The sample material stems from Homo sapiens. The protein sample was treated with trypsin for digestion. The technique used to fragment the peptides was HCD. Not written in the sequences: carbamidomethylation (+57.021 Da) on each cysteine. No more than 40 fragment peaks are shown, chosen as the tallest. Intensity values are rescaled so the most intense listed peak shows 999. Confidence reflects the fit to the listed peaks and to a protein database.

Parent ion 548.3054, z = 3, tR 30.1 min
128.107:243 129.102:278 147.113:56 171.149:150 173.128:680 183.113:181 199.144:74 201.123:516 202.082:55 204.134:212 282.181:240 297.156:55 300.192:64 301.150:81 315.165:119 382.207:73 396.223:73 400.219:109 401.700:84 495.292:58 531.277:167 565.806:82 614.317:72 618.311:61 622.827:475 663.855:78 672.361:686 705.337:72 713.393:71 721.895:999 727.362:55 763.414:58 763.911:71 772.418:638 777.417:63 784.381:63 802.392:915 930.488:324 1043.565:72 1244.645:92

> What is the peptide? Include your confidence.
VTVVNSIKPSSPTEGK, probability 99%

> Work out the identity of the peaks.
y14++ = 721.895; y8 = 802.392; y13++ = 672.361; a2 = 173.128; y15++ = 772.418; b2 = 201.123; y12++ = 622.827; y9 = 930.488; y1-H2O = 129.102; b3-H2O = 282.181; y2 = 204.134; b2-H2O = 183.113; y5 = 531.277; internal VV-CO = 171.149; y3-H2O = 315.165; internal VVNS = 400.219; y12 = 1244.645; y8++ = 401.700; y11++ = 565.806; internal VNS = 301.150; internal VV = 199.144; y12-NH3++ = 614.317; y7 = 705.337; y10 = 1043.565; y15-NH3++ = 763.911; b3 = 300.192; y8-H2O = 784.381; y6 = 618.311; b5-H2O = 495.292; y15-H2O++ = 763.414; y1 = 147.113; internal NS = 202.082